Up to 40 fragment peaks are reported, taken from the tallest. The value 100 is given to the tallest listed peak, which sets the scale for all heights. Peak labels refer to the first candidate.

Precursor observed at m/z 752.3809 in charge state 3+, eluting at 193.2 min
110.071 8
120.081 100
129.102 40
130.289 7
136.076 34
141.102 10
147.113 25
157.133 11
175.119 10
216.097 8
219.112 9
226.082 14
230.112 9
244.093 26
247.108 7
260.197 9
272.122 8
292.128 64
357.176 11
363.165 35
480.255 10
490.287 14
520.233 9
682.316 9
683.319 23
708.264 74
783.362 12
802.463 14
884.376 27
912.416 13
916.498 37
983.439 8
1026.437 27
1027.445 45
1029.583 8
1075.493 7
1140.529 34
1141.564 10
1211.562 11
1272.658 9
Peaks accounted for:
m/z 147.11: y1
m/z 260.20: y2
m/z 490.29: y4
m/z 802.46: y7
m/z 916.50: y8
m/z 1029.58: y9
m/z 1272.66: y11
m/z 884.38: b9
m/z 983.44: b10
m/z 129.10: y1-H2O
m/z 141.10: a2
Suggested sequence: APASNNSNQVNELNAQITELK, high, 90%
Modified residues: none | Molecular formula: C93H155N29O36 | Calculated mass: 2254.1190 Da | Precursor mass error: +0.8 ppm | Cleavages seen: 8 of 20 | Protein: EB1 C-terminal domain-containing protein (TRIADDRAFT_57922, B3S246) | Measured neutral mass: 2254.121 Da | Order not fixed by the main ion series: A1-Q9, N11-E12, A15-I17, T18-E19
Likely co-fragmented peptide: SGFALDQTSDFASR/2 at m/z 751.35, with y1 175.12, b3 292.13, b4 363.17, y4 480.26, y9 1026.44

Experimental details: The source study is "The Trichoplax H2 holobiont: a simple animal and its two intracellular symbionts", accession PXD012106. The sample originates from Trichoplax sp. H2. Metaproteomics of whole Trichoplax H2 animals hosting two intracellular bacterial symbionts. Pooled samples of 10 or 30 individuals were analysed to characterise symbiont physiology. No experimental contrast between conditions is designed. Sample details: material: whole animals. The protease here was trypsin. Mass spectrometer: Q Exactive. Fragmentation method: HCD.